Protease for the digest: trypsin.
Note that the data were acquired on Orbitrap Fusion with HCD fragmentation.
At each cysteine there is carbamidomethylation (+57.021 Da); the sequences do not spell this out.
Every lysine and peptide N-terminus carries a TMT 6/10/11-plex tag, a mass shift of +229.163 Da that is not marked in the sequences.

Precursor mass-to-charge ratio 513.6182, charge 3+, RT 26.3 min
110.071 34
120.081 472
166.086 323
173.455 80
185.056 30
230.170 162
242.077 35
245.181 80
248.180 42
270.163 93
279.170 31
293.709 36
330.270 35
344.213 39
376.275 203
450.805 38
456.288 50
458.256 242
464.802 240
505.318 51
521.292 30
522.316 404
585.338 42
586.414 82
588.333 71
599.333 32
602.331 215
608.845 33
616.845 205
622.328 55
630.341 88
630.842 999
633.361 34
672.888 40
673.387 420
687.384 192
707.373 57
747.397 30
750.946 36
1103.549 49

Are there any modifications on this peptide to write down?
No, none to report.

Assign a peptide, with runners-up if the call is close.
#1 NNLKDCGLF, very strong

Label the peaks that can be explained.
b7^2	630.842
immonium F	120.081
b5^2	522.316
y1	166.086
b2	458.256
b4^2	464.802
b6^2	602.331
b8^2	687.384
intact tag	230.170
b7-NH3^2	622.328
b4-NH3^2	456.288
b1	344.213
y2	279.170

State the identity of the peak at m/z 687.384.
Peak at m/z 687.384, assigned b8^2: the first 8 residues (NNLKDCGL), charge 2+.

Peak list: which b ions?
b1, b2, b4, b5, b6, b7 and b8.

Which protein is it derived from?
Guanine nucleotide-binding protein G(i) subunit alpha-1 (GNAI1, P63096), residues 346 to 354 (shared; other genes: 1).

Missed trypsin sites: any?
Count: 1. Location: after K4.